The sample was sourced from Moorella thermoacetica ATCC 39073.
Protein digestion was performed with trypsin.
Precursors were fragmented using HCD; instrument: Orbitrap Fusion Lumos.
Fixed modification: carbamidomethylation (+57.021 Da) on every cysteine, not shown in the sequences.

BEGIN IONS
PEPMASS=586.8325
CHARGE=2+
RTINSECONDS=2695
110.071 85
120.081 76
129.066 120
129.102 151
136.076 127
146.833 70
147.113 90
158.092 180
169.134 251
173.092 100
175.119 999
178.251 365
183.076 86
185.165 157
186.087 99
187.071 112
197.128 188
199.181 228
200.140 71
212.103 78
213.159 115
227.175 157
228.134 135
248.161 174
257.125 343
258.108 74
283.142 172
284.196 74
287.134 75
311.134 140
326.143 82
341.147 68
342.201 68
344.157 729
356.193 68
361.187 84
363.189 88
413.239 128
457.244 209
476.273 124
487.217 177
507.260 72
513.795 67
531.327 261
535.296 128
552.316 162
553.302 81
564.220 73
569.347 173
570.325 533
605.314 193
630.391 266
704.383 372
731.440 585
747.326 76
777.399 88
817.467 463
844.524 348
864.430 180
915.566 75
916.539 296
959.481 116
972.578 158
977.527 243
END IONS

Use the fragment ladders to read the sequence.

For precursor m/z 586.8325 and charge 2+: neutral mass 1171.650 Da.

y ions in order from the C-terminus, measured from water plus a proton (19.018):
y1 147.113: +128.095 = K
y2 248.161: +101.048 = T
y3 363.189: +115.028 = D
y4 476.273: +113.084 = L/I
y5 605.314: +129.041 = E
y6 704.383: +99.069 = V
y7 817.467: +113.084 = L/I
y8 916.539: +99.072 = V
Mass difference, last y ion to MH+: 256.12 = a gap consistent with Q + Q

b ions: N-terminus first, starting mass one proton (1.007):
b ion 129.066: +128.059 = a gap that may be Q, or A + G (this step gives no order)
b ion 257.125: +128.059 = Q
b ion 356.193: +99.068 = V

Combined: {128.059}QVLVELDTK. These steps give only the mass of each gap. Leu and Ile weigh the same, so both are written L.

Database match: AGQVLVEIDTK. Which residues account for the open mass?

- AG: calculated 128.059, observed 128.059
Total: 1171.645 Da calculated, 1171.650 Da from the precursor.

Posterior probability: 0.99
Fragment assignments:
147.113  y1
248.161  y2
363.189  y3
476.273  y4
605.314  y5
704.383  y6
817.467  y7
916.539  y8
129.066  b2
257.125  b3
356.193  b4
129.102  y1-18
513.795  y9-18^2+
342.201  int. LVE